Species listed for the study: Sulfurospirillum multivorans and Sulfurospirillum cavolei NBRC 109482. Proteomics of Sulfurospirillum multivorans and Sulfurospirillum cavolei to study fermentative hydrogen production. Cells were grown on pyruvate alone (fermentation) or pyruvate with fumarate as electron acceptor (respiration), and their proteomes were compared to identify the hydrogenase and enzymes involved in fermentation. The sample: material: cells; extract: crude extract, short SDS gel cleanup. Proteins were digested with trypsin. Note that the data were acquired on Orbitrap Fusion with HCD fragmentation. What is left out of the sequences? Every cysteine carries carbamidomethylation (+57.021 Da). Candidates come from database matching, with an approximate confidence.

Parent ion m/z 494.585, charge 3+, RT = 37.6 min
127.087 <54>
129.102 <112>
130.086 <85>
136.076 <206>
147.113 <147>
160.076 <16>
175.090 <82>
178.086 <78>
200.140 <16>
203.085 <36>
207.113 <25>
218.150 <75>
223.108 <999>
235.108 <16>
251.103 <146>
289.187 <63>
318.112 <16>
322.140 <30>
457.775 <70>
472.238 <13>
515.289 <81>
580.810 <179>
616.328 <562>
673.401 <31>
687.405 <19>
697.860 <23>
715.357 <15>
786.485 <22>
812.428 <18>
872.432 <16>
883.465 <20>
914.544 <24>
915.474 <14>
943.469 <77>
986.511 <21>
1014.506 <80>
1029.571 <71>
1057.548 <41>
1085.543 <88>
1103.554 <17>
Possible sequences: {"SYAMDQIRVEAAK": "firm"}
Modifications: none
Chemical formula: C63H104N18O21S
Theoretical neutral mass: 1480.7344 Da
Matched intensity: 84%
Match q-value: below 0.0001
Protein's organism: Sulfurospirillum multivorans
Measured neutral mass: 1480.733 Da
Residues whose order the peaks leave open: R8-E10
Peak annotations: y1-H2O+ at 129.102, y1-NH3+ at 130.086, Imm-Y at 136.076, y1+ at 147.113, internal AM-CO at 175.090, y2-H2O+ at 200.140, internal AM at 203.085, internal YA-CO at 207.113, y2+ at 218.150, a2+ at 223.108, internal YA at 235.108, b2+ at 251.103, y3+ at 289.187, internal AMD at 318.112, b3+ at 322.140, y8++ at 457.775, y9++ at 515.289, y10++ at 580.810, y11++ at 616.328, y6+ at 673.401, y12++ at 697.860, y7+ at 786.485, y8+ at 914.544, y9+ at 1029.571